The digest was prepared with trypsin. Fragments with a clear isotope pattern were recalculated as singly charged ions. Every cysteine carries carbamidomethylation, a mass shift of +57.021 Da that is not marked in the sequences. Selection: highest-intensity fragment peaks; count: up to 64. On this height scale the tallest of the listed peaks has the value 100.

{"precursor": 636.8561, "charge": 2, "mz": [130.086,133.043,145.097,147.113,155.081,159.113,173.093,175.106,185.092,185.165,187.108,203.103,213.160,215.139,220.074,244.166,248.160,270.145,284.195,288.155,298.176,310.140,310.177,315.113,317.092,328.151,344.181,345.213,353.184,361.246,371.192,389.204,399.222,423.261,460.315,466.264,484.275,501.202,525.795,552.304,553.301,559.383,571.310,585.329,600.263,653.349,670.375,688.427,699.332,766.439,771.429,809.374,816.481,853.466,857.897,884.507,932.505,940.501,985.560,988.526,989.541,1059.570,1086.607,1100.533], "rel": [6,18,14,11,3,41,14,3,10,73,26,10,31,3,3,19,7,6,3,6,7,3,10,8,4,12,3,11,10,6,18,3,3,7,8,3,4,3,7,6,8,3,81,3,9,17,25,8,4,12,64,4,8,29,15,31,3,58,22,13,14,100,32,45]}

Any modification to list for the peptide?
Nope.

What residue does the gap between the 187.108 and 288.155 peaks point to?
The interval measures 101.047 and matches threonine (T), residue mass 101.048.

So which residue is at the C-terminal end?
Lysine, written K.

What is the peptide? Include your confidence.
SVTTLTVPETPK, probability 99%

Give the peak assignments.
147.113 = y1, 244.166 = y2, 345.213 = y3, 571.310 = y5, 670.375 = y6, 771.429 = y7, 884.507 = y8, 985.560 = y9, 1086.607 = y10, 187.108 = b2, 288.155 = b3, 389.204 = b4, 130.086 = y1-NH3, 553.301 = y5-H2O, 653.349 = y6-NH3, 270.145 = b3-H2O, 371.192 = b4-H2O, 484.275 = b5-H2O, 585.329 = b6-H2O, 159.113 = a2, 175.106 = int. TT-CO, 185.092 = int. TT-H2O, 203.103 = int. TT, 215.139 = int. TL, 298.176 = int. TVP, 310.140 = int. PET-H2O, 328.151 = int. PET

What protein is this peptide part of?
Targeting protein for Xklp2-like (LOC113491904, A0A7E5V9E8, Trichoplusia ni), residues 455 to 466.

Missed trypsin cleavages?
It has none.

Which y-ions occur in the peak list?
y1, y2, y3, y5, y6, y7, y8, y9 and y10.

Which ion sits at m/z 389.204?
m/z 389.204 represents b4, namely the first 4 residues (SVTT), charge 1+.